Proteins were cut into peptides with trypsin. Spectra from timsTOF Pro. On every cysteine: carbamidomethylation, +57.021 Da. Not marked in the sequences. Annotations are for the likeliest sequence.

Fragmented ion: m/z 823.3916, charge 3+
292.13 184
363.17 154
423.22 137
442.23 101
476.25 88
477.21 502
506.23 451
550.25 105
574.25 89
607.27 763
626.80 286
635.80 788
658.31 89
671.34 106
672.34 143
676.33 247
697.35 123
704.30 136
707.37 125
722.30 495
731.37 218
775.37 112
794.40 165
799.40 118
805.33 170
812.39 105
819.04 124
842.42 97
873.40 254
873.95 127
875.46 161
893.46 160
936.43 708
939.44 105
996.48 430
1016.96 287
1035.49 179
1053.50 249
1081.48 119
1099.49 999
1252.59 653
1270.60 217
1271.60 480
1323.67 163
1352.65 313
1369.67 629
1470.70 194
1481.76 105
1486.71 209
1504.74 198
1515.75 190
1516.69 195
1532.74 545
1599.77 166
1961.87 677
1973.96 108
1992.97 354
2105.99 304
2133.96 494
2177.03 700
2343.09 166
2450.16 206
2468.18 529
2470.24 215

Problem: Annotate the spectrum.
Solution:
292.13,b2
363.17,b3
442.23,y4-CH4SO
477.21,b4
506.23,y4
550.25,y9++
574.25,b5
607.27,y5
626.80,b12-H2O++
635.80,b12++
658.31,y6-CH4SO
676.33,b13-H2O++
722.30,y6
799.40,b7
805.33,y7-H2O
936.43,y8
939.44,y17-NH3++
996.48,y18++
1035.49,y9-CH4SO
1053.50,y19++
1081.48,y9-H2O
1099.49,y9
1252.59,b12-H2O
1270.60,b12
1352.65,b13-NH3
1369.67,b13
1504.74,a14
1532.74,b14
1973.96,y18-H2O
2105.99,y19
2177.03,y20

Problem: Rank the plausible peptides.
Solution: YQANPPKPTDASVYLTDTPDM(ox)K
Chance of being right: 0.99

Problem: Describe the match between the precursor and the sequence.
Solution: Theory gives m/z 823.3932; the error is then -1.9 ppm.